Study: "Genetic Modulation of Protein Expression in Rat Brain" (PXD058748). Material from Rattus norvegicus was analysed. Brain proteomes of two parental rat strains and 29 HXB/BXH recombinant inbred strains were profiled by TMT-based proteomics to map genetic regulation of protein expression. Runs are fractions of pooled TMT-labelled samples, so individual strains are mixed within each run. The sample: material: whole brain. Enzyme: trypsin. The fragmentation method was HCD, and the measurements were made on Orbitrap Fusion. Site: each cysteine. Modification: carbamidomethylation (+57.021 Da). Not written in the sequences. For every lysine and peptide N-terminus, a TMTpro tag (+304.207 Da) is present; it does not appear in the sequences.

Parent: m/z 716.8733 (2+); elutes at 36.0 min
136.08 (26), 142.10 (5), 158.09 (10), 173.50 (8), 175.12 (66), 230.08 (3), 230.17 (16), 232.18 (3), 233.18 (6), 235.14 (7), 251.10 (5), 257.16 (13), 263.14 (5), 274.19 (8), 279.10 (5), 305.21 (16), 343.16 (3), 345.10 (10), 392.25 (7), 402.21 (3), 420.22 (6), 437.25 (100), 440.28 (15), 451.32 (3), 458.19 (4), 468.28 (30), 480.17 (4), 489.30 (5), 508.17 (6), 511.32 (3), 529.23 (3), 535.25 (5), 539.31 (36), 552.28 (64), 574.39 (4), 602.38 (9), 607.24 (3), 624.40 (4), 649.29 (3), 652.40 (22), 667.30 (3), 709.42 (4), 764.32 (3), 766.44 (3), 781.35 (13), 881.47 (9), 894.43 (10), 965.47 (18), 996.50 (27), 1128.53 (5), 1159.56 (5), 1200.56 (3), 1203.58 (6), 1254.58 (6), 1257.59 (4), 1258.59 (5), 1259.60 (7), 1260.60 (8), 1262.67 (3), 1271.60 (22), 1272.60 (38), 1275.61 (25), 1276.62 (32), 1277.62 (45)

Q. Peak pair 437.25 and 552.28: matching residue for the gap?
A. Gap 115.03: aspartate (D), residue mass 115.03.

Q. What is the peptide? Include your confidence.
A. YAIGGDDYVR
Estimated probability: 99%

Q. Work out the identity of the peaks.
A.
  136.08 imm(Y)
  158.09 y1-NH3
  175.12 y1
  230.08 internal GGD
  235.14 internal YV-CO
  251.10 internal DY-CO
  257.16 y2-NH3
  263.14 internal YV
  274.19 y2
  279.10 internal DY
  305.21 intact tag
  343.16 internal IGGD
  345.10 internal GGDD
  420.22 y3-NH3
  437.25 y3
  440.28 a1
  468.28 b1
  511.32 a2
  535.25 y4-NH3
  539.31 b2
  552.28 y4
  624.40 a3
  649.29 y5-H2O
  652.40 b3
  667.30 y5
  709.42 b4
  764.32 y7-NH3
  766.44 b5
  781.35 y7
  881.47 b6
  894.43 y8
  965.47 y9
  996.50 b7
  1159.56 b8

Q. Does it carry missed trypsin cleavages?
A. Missed cleavages: none.